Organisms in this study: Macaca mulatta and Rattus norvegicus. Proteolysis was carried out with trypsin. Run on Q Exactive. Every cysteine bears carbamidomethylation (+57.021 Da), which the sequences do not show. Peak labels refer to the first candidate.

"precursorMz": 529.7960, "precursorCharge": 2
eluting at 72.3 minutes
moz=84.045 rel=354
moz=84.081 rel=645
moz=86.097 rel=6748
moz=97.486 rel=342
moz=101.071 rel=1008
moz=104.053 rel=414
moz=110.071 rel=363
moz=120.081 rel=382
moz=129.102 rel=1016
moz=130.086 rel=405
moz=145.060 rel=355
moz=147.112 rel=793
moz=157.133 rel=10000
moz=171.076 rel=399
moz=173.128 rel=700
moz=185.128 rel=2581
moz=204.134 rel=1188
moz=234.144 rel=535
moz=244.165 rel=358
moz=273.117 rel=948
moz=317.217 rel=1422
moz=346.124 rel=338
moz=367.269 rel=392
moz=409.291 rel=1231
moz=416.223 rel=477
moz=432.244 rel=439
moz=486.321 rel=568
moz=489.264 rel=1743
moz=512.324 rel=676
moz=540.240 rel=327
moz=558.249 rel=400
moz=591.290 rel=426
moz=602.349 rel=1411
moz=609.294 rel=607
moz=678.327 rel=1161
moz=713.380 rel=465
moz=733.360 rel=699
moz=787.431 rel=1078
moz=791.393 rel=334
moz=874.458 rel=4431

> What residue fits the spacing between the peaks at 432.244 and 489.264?
The spacing of 57.020 matches glycine (G), whose residue mass is 57.021.

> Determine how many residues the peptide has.
11 residues.

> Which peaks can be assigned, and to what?
mz,ion
147.112,y1
204.134,y2
317.217,y3
432.244,y4
489.264,y5
602.349,y6
787.431,y8
874.458,y9
185.128,b2
129.102,y1-H2O
130.086,y1-NH3
713.380,y7-NH3
157.133,a2
244.165,a3
145.060,internal SG
273.117,internal SGQ
84.045,Q-NH3 immonium
84.081,K-NH3 immonium
86.097,L/I immonium
101.071,Q immonium

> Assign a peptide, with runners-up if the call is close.
#1 AISGQLGDIGK - confident, 99%

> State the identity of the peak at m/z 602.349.
The peak at m/z 602.349 is y6: the last 6 residues (LGDIGK), charge 1+.

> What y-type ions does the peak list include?
y1, y2, y3, y4, y5, y6, y8 and y9.